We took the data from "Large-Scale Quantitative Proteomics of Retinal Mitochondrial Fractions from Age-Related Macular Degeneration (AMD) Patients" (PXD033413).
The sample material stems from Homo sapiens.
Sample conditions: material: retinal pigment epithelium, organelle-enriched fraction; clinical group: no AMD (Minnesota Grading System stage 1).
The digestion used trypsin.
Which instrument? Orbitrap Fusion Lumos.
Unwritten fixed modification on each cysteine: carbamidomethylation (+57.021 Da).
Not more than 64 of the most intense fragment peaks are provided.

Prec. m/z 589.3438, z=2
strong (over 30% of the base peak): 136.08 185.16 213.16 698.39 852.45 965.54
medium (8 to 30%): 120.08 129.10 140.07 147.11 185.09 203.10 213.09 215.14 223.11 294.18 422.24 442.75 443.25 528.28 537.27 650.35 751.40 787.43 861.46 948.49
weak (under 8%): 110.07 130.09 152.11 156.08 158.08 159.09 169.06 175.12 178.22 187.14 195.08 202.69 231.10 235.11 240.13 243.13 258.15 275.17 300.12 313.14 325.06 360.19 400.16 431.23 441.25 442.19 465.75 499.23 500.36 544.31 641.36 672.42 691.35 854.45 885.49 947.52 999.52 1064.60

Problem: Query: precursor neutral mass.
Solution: The neutral mass is 1176.673 Da, from (m/z − 1.00728) × 2.

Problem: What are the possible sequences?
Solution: LVLTTLDFQK (0.99)

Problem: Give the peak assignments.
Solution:
a2 185.16
y8 965.54
b2 213.16
y7 852.45
y8-NH3 948.49
y6 751.40
y3 422.24
F immonium 120.08
y1 147.11
internal-TT-H2O 185.09
y4 537.27
y5 650.35
internal-LT 215.14
y1-H2O 129.10
internal-TT 203.10
y2 275.17
internal-LT-CO 187.14
y2-NH3 258.15
y9 1064.60
y8-H2O 947.52
y1-NH3 130.09

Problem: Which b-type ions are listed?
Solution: b2.

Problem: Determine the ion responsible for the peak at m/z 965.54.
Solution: The ion observed at m/z 965.54 is y8. It represents the last 8 residues (LTTLDFQK), charge 1+.